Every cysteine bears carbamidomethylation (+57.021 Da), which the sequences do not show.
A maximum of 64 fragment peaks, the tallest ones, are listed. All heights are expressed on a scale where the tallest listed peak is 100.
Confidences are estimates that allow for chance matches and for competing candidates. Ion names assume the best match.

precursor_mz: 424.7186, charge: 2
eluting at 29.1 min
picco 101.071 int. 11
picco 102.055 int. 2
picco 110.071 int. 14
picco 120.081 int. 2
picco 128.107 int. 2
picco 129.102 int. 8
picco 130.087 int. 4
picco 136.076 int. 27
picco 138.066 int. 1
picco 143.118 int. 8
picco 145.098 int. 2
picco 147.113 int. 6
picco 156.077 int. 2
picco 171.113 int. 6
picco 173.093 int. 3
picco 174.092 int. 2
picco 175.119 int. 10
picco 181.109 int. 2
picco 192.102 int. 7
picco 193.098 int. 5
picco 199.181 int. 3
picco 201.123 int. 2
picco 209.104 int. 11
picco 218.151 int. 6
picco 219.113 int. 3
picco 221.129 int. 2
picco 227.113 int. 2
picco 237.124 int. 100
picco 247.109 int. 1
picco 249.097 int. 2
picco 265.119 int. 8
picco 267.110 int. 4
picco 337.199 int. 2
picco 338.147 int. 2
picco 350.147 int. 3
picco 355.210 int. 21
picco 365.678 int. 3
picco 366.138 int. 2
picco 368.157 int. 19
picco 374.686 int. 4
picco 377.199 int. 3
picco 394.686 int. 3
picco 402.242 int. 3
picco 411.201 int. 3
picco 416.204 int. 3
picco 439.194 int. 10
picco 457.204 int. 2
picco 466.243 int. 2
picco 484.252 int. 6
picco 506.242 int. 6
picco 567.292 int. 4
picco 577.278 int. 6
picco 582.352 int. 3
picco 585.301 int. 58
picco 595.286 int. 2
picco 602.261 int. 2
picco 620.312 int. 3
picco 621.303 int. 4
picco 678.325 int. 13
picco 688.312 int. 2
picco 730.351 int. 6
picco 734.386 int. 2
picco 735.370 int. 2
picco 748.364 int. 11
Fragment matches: 175.12 is y1; 377.20 is y3; 506.24 is y4; 577.28 is y5; 678.33 is y6; 171.11 is b2; 143.12 is a2; 416.20 is prec-NH3++; 102.06 is E immonium
Possible identities: {"VATAEAMR": "90%"}
Modified residues: none; Formula: C34H61N11O12S; Mass error: +0.5 ppm; Share of listed intensity explained: 12%; Bond coverage: 5 of 7; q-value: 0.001; Precursor neutral mass: 847.423 Da; Order not shown by the fragments: V1-A2, A6-M7

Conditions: The sample material stems from Bombyx mori. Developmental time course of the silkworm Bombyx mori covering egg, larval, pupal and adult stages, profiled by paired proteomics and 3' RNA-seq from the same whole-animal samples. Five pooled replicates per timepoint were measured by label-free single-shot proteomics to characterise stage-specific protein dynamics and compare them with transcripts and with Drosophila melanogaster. Recorded for this sample: material: whole animal; time: pupa, day 3 post-pupation; stage: pupa. Digest: trypsin. Fragmentation: HCD; instrument: Orbitrap Exploris 480.